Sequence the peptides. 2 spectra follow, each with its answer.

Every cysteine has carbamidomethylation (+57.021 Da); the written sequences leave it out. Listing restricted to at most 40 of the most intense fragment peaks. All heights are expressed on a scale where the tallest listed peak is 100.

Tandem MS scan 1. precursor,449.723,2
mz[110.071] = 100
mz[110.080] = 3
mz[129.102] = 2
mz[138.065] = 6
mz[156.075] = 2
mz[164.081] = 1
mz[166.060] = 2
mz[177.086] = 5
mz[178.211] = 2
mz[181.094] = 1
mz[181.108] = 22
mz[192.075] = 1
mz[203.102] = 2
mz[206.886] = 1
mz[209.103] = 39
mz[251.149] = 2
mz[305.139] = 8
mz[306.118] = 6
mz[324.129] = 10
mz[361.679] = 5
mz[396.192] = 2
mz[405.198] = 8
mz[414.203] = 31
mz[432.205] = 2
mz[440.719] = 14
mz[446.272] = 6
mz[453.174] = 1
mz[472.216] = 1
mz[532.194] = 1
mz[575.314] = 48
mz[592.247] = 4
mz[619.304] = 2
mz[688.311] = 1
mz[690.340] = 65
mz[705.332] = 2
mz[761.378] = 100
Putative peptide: HADERLSA
Conf.: very likely
Molecular formula: C36H59N13O14
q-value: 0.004
Observed mass: 897.431 Da
Fragment ions: 110.07 [imm. H], 177.09 [y2], 181.11 [a2], 209.10 [b2], 305.14 [b5++], 306.12 [b3-H2O], 324.13 [b3], 361.68 [b6++], 396.19 [b7-H2O++], 405.20 [b7++], 440.72 [p-H2O++], 446.27 [y4], 453.17 [b4], 472.22 [int(ADER)], 575.31 [y5], 592.25 [b5-NH3], 690.34 [y6], 705.33 [b6-NH3], 761.38 [y7]

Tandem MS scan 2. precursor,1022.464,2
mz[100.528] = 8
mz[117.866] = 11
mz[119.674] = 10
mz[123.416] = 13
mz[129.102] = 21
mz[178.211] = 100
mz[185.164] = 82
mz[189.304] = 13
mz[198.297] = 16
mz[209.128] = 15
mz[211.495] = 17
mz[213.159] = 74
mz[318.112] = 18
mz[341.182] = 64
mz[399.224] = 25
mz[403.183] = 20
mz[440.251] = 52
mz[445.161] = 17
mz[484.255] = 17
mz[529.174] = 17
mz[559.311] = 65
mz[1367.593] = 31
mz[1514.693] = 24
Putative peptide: VLADMFGEEESYNPDKVT
Conf.: very likely
Molecular formula: C89H134N20O33S
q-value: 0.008
Observed mass: 2042.913 Da
Fragment ions: 185.16 [a2], 213.16 [b2], 318.11 [int(ADM)], 341.18 [int(PDK)], 399.22 [b4], 440.25 [int(PDKV)], 559.31 [y5], 1367.59 [y12]

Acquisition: Sample conditions: run type: standard; material: synthetic tryptic peptide pool. Precursors were fragmented using HCD; instrument: Orbitrap Fusion ETD. Origin: chemical peptide synthesis.